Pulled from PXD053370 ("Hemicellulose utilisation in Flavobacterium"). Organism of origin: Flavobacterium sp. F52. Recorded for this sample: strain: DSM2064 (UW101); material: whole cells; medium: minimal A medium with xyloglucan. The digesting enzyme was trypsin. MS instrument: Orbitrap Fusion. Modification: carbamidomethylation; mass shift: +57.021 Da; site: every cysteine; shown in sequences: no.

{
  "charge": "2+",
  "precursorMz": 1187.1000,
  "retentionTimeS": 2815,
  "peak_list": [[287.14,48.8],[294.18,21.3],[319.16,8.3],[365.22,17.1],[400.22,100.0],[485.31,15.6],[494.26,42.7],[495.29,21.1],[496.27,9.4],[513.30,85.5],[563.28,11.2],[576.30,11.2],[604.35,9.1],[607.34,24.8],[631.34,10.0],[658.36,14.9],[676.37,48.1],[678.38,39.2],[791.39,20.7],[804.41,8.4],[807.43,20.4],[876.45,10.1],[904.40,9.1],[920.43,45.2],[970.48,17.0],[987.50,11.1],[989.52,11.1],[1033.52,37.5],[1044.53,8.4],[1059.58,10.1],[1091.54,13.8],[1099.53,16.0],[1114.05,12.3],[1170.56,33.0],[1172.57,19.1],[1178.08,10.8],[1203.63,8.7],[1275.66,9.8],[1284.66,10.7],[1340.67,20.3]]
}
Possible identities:
1. NTAILYDELGLAEYEAIEAFK, probability 99%
Mods: none
Theoretical neutral mass: 2372.1788 Da
Mass error: +2.8 ppm
Bonds covered: 16 of 20
Measured neutral mass: 2372.185 Da
Order taken from the database: N1-A3, G10-L11, F20-K21
Fragment matches: b3 287.14, y2 294.18, y3 365.22, b4 400.22, a5 485.31, y4 494.26, b5-H2O 495.29, b5-NH3 496.27, b5 513.30, y5 607.34, b6-H2O 658.36, b6 676.37, y6 678.38, b7 791.39, y7 807.43, b8 920.43, y8 970.48, y17++ 987.50, b9 1033.52, y9 1099.53, y10 1170.56, prec-H2O++ 1178.08, b11 1203.63, y12 1340.67